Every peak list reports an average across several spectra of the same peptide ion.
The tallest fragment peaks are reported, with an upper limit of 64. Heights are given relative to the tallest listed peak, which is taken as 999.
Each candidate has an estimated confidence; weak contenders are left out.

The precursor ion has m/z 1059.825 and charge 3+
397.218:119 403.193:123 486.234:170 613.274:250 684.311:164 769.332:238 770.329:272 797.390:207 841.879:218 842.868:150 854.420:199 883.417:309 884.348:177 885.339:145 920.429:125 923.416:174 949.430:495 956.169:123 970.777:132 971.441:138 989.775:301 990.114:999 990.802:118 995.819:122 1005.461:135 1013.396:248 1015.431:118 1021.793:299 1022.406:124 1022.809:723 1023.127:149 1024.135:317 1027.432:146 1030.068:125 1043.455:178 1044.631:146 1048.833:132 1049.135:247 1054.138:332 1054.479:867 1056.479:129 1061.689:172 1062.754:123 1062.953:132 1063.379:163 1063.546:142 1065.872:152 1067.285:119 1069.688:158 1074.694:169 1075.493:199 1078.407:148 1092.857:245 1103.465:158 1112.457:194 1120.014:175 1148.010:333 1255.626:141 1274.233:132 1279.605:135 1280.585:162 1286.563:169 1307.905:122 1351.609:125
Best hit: NPGPLQFEGPGADSKPISLC(cam)VEDQDYMGR [90%]
Matched intensity: 31% | Bond coverage: 8 of 28 | Order not shown by the fragments: P2-E8, G9-D13, S14-K15, P16-C20, Q24-R29
Labelled peaks: 769.33 is y6, 884.35 is y7, 1013.40 is y8, 1112.46 is y9, 841.88 is y14²⁺, 949.43 is y16²⁺, 1148.01 is y21²⁺, 1021.79 is y28³⁺, 883.42 is b8, 1280.59 is b13, 923.42 is b9-NH3, 1054.14 is prec-NH3³⁺, 885.34 is y7 13C, 1054.48 is prec-NH3³⁺ 13C

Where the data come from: Derived from Zea mays. Fragmentation mode: CID.